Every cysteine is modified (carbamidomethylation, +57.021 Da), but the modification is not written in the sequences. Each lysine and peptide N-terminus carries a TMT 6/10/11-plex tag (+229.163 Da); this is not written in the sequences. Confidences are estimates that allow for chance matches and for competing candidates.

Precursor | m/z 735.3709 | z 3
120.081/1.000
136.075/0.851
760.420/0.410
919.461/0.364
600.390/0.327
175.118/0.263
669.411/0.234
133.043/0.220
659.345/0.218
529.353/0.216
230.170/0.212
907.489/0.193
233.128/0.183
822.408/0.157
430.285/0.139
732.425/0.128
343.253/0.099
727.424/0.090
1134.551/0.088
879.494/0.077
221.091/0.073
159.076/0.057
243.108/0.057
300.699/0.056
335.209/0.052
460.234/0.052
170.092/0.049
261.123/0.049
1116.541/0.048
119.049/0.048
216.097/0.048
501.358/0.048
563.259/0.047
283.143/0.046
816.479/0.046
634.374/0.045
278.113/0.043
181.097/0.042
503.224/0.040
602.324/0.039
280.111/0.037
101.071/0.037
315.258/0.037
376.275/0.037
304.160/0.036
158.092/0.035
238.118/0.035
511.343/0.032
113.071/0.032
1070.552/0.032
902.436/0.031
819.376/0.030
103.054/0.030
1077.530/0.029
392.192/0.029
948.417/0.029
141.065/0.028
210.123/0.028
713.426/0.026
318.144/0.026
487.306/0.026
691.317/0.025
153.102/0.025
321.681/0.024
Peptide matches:
  LSVACFYGGTPYGGQIER - confident
Mods: only the fixed ones
Chemical formula: C96[13C]4H151N24[15N]O29S
Precursor mass error: -1.2 ppm
Bonds covered: 14 of 17
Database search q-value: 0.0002
Source protein: Nucleolar RNA helicase 2 (Ddx21, Q9JIK5)
Taxon: Mus musculus
Measured neutral mass: 2203.091 Da
Order not shown by the fragments: G9-T10, G14-I16
Fragment annotation:
Imm-Q	101.071
Imm-F	120.081
Imm-C(cam)	133.043
Imm-Y	136.075
int. GT-H2O	141.065
y(1)-NH3	158.092
int. GT	159.076
y(1)	175.118
int. GGT	216.097
int. YG	221.091
tag ion	230.170
int. PY-CO	233.128
int. GGQ	243.108
int. PY	261.123
int. YGG	278.113
y(2)	304.160
a(1)	315.258
int. PYG	318.144
b(1)	343.253
b(2)	430.285
y(8)++	460.234
a(3)	501.358
int. PYGGQ	503.224
b(3)-H2O	511.343
b(3)	529.353
b(4)	600.390
y(5)	602.324
y(6)	659.345
a(5)	732.425
b(5)	760.420
y(7)	822.408
a(6)	879.494
y(8)-NH3	902.436
b(6)	907.489
y(8)	919.461
b(7)	1070.552
y(10)	1077.530
y(11)-H2O	1116.541
y(11)	1134.551

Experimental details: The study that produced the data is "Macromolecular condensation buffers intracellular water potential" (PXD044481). Sample species: Mus musculus. Sample conditions: material: primary lung fibroblasts; tmt channels: control, hypoosmotic, hyperosmotic, low temperature, high temperature (duplicates) mixed in one run. The protease here was trypsin. Mass spectrometer: Q Exactive. Fragmentation method: HCD.